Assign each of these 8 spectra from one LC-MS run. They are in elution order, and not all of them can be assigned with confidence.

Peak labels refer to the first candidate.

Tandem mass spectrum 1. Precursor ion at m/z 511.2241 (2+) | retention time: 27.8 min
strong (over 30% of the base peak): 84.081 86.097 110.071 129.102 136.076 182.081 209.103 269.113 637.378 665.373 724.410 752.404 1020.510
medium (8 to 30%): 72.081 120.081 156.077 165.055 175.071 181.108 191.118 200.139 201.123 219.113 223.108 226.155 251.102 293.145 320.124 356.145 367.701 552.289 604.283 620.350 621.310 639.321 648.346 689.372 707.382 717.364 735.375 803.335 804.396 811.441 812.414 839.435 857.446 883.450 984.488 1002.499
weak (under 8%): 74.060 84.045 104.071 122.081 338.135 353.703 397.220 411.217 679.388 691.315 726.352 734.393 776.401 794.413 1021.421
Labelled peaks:
y1 156.077
y7 803.335
b2 219.113
a2 191.118
immonium E-H2O 84.045
immonium K-NH3 84.081
immonium H 110.071
immonium F 120.081
Best candidate: FASGMEDKH
Est. probability: 30%
Lower-ranked matches: SNVHPMSSY (confidence 20%)
Neutral mass: 1020.434 Da
Probable co-eluting peptide: HAKTNISSY [z=2] - y1 182.081, b2 209.103, y2 269.113, y3 356.145, b5 552.289, b6 665.373, b7 752.404, y7 812.414, b8 839.435, y8 883.450

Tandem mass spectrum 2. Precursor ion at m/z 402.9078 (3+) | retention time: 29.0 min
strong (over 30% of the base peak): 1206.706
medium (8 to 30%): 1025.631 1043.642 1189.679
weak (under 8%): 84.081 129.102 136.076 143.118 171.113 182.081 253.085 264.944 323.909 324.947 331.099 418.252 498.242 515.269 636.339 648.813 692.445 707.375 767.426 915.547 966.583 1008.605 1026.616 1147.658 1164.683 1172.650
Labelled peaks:
y1 182.081
y5 692.445
b4 515.269
b8 1025.631
b4-NH3 498.242
b6-NH3 767.426
b8-NH3 1008.605
precursor 1206.706
immonium K-NH3 84.081
immonium Y 136.076
Best candidate: RSRDIRIKY
Est. probability: 90%
Calculated monoisotopic mass: 1205.6993 Da | Species: Homo sapiens | Neutral mass: 1205.702 Da

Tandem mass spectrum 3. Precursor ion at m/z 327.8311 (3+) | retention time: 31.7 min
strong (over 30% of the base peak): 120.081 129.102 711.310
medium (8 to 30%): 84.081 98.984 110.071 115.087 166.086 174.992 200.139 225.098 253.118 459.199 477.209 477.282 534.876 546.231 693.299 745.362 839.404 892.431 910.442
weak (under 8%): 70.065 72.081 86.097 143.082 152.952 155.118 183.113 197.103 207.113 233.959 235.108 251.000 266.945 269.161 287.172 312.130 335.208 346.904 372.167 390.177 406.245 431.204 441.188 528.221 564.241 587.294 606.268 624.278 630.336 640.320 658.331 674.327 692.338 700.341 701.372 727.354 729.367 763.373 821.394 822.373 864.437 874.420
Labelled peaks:
y1 166.086
y2 253.118
y3 390.177
y4 477.209
y5 624.278
y6 711.310
y7 839.404
y8 910.442
b2 143.082
b7 729.367
y2-H2O 235.108
y3-H2O 372.167
y4-H2O 459.199
y5-H2O 606.268
y6-H2O 693.299
y7-H2O 821.394
y7-NH3 822.373
y8-H2O 892.431
a2 115.087
a7 701.372
SH-CO internal 197.103
AK internal 200.139
SH internal 225.098
AKS-H2O internal 269.161
AKS internal 287.172
SHS internal 312.130
immonium K-NH3 84.081
immonium H 110.071
immonium F 120.081
Best candidate: AAKSFSHSF
Est. probability: 99%
Calculated monoisotopic mass: 980.4716 Da | Species: Homo sapiens | Neutral mass: 980.471 Da

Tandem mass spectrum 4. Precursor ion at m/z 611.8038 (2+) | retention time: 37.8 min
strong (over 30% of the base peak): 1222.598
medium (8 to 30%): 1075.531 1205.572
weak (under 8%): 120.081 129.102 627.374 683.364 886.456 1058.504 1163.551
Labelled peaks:
b7 886.456
precursor 1222.598
immonium F 120.081
Best candidate: RAIEMERGNF
Est. probability: 60%
Neutral mass: 1221.593 Da

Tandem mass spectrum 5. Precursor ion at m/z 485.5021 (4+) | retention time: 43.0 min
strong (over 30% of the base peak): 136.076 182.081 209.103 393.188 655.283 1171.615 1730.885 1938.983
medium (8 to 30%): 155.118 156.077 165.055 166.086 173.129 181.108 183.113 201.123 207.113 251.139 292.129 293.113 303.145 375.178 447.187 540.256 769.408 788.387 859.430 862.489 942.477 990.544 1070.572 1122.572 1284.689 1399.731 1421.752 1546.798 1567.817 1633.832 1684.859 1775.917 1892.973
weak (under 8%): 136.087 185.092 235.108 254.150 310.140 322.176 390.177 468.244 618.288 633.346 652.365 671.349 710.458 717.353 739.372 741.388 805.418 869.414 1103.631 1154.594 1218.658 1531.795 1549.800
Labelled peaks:
y1 182.081
y2 310.140
y7 942.477
y8 1070.572
y9 1171.615
y11 1399.731
y12 1546.798
y13 1633.832
y14 1730.885
b2 209.103
b4 393.188
b5 540.256
b6 655.283
b8 869.414
y2-H2O 292.129
y2-NH3 293.113
y9-NH3 1154.594
b4-H2O 375.178
a2 181.108
precursor 1938.983
PS internal 185.092
SF-CO internal 207.113
SF internal 235.108
PSFD internal 447.187
immonium Y 136.076
Best candidate: HAPSFDITKFRSNKQY
Est. probability: 99%
Calculated monoisotopic mass: 1937.9748 Da | Species: Homo sapiens | Neutral mass: 1937.979 Da

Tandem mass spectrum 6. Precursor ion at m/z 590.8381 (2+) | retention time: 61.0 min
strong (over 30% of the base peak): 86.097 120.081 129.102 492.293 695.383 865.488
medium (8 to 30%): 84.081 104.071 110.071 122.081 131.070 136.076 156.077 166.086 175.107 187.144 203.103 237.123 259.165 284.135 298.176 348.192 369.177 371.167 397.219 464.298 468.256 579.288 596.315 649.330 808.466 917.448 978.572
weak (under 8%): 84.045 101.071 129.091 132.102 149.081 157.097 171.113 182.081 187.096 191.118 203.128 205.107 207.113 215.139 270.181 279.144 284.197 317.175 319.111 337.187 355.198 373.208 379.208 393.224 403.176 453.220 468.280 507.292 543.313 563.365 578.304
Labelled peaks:
y1 156.077
y3 284.135
y4 397.219
y5 468.256
y6 596.315
y7 695.383
y7++ 348.192
y8 808.466
y9 865.488
y10 978.572
b2 203.103
b4 373.208
y4-H2O 379.208
y6-NH3 579.288
b3-H2O 298.176
b4-H2O 355.198
b5-H2O 468.280
a2 175.107
IG internal 171.113
TI-CO internal 187.144
TI internal 215.139
GLV internal 270.181
IGL internal 284.197
immonium Q-NH3 84.045
immonium L/I 86.097
immonium Q 101.071
immonium H 110.071
Best candidate: TTIGLVQALGAH
Est. probability: 99%
Calculated monoisotopic mass: 1179.6612 Da | Species: Homo sapiens | Neutral mass: 1179.662 Da

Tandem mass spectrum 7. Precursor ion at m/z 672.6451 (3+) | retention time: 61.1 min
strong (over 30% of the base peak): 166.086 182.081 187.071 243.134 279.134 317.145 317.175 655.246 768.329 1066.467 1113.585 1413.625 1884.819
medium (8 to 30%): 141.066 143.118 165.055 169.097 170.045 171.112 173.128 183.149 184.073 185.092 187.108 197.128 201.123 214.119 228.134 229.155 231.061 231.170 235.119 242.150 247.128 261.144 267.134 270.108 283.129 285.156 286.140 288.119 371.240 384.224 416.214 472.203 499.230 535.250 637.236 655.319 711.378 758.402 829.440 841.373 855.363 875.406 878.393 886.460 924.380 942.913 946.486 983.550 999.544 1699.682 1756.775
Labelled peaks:
y2 261.144
b2 231.061
b5 655.246
b6 768.329
b7 855.363
b12 1413.625
b16++ 878.393
b17 1884.819
b17++ 942.913
y2-H2O 243.134
b5-H2O 637.236
b8-H2O 924.380
b15-NH3++ 841.373
TGE-H2O internal 270.108
PST internal 286.140
TGE internal 288.119
PSTGE internal 472.203
Best candidate: DDWTHLSSKEVDPSTGEL
Est. probability: 90%
Calculated monoisotopic mass: 2014.9120 Da | Species: Homo sapiens | Neutral mass: 2014.913 Da
Probable co-eluting peptide: ATKDAGTIAGLNVL [z=2] - y2 231.170, b4 416.214, b8 758.402, b9 829.440, b10 886.460, b11 999.544, b12 1113.585

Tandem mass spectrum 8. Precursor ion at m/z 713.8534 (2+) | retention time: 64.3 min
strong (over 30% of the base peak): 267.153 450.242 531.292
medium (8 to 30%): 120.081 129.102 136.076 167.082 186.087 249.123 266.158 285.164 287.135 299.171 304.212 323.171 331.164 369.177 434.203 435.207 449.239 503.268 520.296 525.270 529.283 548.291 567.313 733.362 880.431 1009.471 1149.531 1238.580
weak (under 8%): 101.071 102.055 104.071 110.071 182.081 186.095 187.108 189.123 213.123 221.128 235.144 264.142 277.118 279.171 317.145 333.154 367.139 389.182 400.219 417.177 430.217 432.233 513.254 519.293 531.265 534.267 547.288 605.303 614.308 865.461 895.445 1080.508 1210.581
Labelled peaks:
y2 189.123
b4 534.267
b5 605.303
b6 733.362
b7 880.431
b8 1009.471
b9 1080.508
b11 1238.580
y5-H2O 400.219
b10-H2O 1149.531
a11 1210.581
VAQ internal 299.171
immonium Q 101.071
immonium E 102.055
immonium F 120.081
immonium Y 136.076
Best candidate: RDYVAQFEASALG
Est. probability: 99%
Calculated monoisotopic mass: 1425.6888 Da | Species: Bos taurus | Neutral mass: 1425.692 Da

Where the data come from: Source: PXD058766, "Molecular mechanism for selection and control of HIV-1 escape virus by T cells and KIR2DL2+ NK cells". Species in the dataset: Homo sapiens and Human immunodeficiency virus 1. Recorded for this sample: strain: CD4.221-C*12:02; material: B lymphoblastoid cells; treatment: HIV-1 NL4-3 PolV472A infection; genotype: virus Pol V472A mutant; time: 3 days post infection; extract: HLA class I peptides (W6/32 immunoprecipitation); fraction: odd fraction pool. Proteolytic digestion was not part of the sample preparation. The instrument in this experiment was Q Exactive HF.